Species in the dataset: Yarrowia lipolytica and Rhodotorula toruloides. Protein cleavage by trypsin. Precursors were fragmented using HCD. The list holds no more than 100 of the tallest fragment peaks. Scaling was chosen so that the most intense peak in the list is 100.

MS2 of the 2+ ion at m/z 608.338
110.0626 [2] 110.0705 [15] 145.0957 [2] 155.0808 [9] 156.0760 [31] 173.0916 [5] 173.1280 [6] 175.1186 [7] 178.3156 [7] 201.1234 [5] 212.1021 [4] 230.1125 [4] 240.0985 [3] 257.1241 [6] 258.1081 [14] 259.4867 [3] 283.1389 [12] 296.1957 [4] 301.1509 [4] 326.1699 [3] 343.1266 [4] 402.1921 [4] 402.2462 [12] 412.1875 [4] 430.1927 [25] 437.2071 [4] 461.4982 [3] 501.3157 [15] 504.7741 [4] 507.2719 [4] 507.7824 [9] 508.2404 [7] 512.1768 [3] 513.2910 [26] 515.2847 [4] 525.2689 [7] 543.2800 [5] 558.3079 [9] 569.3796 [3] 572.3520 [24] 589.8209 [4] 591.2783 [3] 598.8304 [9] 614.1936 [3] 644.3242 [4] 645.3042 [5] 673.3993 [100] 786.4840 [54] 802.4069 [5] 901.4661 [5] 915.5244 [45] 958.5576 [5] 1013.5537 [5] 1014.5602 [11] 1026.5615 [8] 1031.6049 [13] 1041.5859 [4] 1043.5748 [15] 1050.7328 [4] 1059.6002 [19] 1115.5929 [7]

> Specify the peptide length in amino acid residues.
Residues: 11.

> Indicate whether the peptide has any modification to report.
Modifications to report: none.

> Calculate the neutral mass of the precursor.
Taking the proton mass 1.00728 off the m/z and then multiplying by 2 gives 1214.661 Da.

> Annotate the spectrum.
175.1186 (y1), 402.2462 (y3), 501.3157 (y4), 572.3520 (y5), 673.3993 (y6), 786.4840 (y7), 915.5244 (y8), 1043.5748 (y9), 173.0916 (b2), 301.1509 (b3), 430.1927 (b4), 543.2800 (b5), 644.3242 (b6), 1026.5615 (y9-NH3), 513.2910 (y9-H2O^2+), 155.0808 (b2-H2O), 283.1389 (b3-H2O), 412.1875 (b4-H2O), 525.2689 (b5-H2O), 145.0957 (a2), 515.2847 (a5), 212.1021 (internal TQ-H2O), 230.1125 (internal TQ), 240.0985 (internal QE-H2O), 258.1081 (internal QE)

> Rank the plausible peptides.
1. ATQEITAVNIR (confidence 0.99)

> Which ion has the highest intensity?
The signal at m/z 673.3993 is annotated y6: the last 6 residues (TAVNIR), charge 1+.

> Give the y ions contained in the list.
y1, y3, y4, y5, y6, y7, y8 and y9.

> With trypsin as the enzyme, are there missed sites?
Zero missed sites.